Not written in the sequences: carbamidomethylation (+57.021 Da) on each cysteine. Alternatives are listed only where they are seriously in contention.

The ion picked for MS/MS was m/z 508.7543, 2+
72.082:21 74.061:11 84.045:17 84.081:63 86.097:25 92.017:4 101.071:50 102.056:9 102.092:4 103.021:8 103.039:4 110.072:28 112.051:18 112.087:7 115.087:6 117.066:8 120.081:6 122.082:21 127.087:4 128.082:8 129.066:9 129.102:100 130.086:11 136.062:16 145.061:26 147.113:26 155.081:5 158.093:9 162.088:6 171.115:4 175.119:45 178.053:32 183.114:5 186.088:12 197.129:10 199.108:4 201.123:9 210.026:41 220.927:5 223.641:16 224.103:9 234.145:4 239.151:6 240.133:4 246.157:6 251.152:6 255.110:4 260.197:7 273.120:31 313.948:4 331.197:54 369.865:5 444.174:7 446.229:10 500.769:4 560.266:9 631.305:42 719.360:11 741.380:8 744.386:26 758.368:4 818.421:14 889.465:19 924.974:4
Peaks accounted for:
| m/z | ion |
|---|---|
| 147.113 | y1 +K |
| 234.145 | y2 +S |
| 331.197 | y3 +P |
| 446.229 | y4 +D |
| 560.266 | y5 +N |
| 631.305 | y6 +A |
| 744.386 | y7 +I |
| 145.061 | b2 +SG |
| 273.120 | b3 +Q |
| 129.102 | y1-H2O |
| 130.086 | y1-NH3 |
| 255.110 | b3-H2O |
| 117.066 | a2 |
| 84.045 | immonium Q-NH3 |
| 84.081 | immonium K-NH3 |
| 86.097 | immonium L/I |
| 101.071 | immonium Q |
Sequences that fit:
* SGQIANDPSK [0.99]
Modifications: none | Chemical formula: C41H69N13O17 | Theoretical neutral mass: 1015.4934 Da | Precursor mass error: +0.6 ppm | Matched intensity: 50% | Backbone bonds with an ion: 8 of 9 | Species: Saccharomyces cerevisiae | Order not fixed by the main ion series: S1-G2

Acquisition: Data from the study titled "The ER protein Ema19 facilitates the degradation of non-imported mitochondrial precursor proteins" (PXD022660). The study's record names Chlamydomonas reinhardtii and Saccharomyces cerevisiae. Conditions of this sample: material: cell lysate; medium: full medium with 2% glucose; extract: GFP-Trap co-immunoprecipitation, on-bead tryptic digest. Peptides were generated by digestion with trypsin. MS used: Q Exactive HF. Fragment peaks have been charge-reduced to 1+ wherever their charge could be determined.